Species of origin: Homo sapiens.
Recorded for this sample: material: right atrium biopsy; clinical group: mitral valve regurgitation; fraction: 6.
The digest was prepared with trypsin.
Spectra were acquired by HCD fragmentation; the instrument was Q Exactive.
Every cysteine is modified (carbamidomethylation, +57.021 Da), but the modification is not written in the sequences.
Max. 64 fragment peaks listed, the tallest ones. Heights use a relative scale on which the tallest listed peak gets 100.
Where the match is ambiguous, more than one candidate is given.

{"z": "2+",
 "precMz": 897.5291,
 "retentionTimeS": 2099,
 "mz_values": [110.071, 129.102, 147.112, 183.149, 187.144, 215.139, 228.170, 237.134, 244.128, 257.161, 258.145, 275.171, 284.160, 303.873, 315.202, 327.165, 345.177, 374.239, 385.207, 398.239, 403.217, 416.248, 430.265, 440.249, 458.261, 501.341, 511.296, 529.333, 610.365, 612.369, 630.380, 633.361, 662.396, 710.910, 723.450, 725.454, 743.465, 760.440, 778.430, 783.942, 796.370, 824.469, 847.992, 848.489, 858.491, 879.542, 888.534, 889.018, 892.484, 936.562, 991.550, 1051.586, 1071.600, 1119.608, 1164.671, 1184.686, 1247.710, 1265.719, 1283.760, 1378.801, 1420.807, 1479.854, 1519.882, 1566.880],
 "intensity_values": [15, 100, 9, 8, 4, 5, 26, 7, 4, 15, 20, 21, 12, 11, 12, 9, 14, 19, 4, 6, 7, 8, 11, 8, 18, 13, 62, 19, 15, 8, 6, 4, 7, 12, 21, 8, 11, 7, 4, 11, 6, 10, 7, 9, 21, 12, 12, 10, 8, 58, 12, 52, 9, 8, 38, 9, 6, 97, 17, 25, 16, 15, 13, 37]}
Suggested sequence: VKSTITLDGGVLVHVQK
Estimated confidence: 99%
Lower-ranked matches: none found
Calculated mass: 1793.0411 Da; Intensity explained: 88%; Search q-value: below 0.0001; Protein: Fatty acid-binding protein, adipocyte (FABP4, P15090); Taxon: Homo sapiens
Fragment ions:
ion	m/z
y1-H2O+	129.102
y12+	1265.719
y4+	511.296
y9+	936.562
y10+	1051.586
y11+	1164.671
y15+	1566.880
b2+	228.170
y13+	1378.801
b8+	858.491
y2+	275.171
y6+	723.450
y2-NH3+	258.145
y3+	374.239
b5+	529.333
b9++	458.261
b13+	1283.760
b14+	1420.807
y14+	1479.854
y5+	610.365
Imm-H	110.071
y2-H2O+	257.161
a5+	501.341
b15+	1519.882
b14++	710.910
b3+	315.202
y8+	879.542
b7+	743.465
y15++	783.942
KSTI internal	430.265
parent-NH3++	889.018
b16++	824.469
b12+	1184.686
y16++ isotope	848.489
b11+	1071.600
y1+	147.112
b4+	416.248
b6-H2O+	612.369
b7-H2O+	725.454
STIT internal	403.217
b15++	760.440
y16++	847.992
VH internal	237.134
b6+	630.380
y12-H2O+	1247.710
b4-H2O+	398.239
TI internal	215.139
y12++	633.361
TI-CO internal	187.144